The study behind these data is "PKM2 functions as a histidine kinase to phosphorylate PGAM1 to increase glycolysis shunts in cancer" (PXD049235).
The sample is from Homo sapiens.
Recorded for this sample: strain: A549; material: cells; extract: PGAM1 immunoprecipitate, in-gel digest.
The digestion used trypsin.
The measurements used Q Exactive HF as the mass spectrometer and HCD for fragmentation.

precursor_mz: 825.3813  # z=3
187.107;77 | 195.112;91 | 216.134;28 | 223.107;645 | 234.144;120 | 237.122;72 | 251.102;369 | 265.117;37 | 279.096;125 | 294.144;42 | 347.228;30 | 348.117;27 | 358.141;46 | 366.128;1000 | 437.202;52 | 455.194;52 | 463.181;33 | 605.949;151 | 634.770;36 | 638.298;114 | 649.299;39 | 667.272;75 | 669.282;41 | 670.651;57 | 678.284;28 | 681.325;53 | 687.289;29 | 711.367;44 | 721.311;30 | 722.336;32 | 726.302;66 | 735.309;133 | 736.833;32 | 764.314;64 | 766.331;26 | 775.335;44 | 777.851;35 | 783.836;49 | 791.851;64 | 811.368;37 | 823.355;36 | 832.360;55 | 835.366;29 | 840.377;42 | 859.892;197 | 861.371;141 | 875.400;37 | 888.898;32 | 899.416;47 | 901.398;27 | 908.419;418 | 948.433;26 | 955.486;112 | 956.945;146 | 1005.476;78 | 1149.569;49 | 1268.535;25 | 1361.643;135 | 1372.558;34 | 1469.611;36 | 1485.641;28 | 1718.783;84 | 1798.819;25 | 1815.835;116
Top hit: SYDVPPPPMEPDH[Carbamidomethyl]PFYSNISK
Assignment confidence: fairly confident
Calculated mass: 2473.1260 Da | Precursor mass error: -1.6 ppm | Neutral mass: 2473.122 Da
Annotated peaks: 234.144 [y2+]; 347.228 [y3+]; 711.367 [y6+]; 955.486 [y8+]; 1149.569 [y9+]; 1361.643 [y11+]; 681.325 [y11++]; 811.368 [y13++]; 1718.783 [y14+]; 859.892 [y14++]; 1815.835 [y15+]; 908.419 [y15++]; 956.945 [y16++]; 1005.476 [y17++]; 251.102 [b2+]; 366.128 [b3+]; 216.134 [y2-H2O+]; 1798.819 [y15-NH3+]; 899.416 [y15-H2O++]; 948.433 [y16-NH3++]; 348.117 [b3-H2O+]; 223.107 [a2+]; 195.112 [int PP]; 279.096 [int YD]; 358.141 [int PME]; 455.194 [int PPME]; 649.299 [int PPPPME]; 667.272 [int PPMEPD]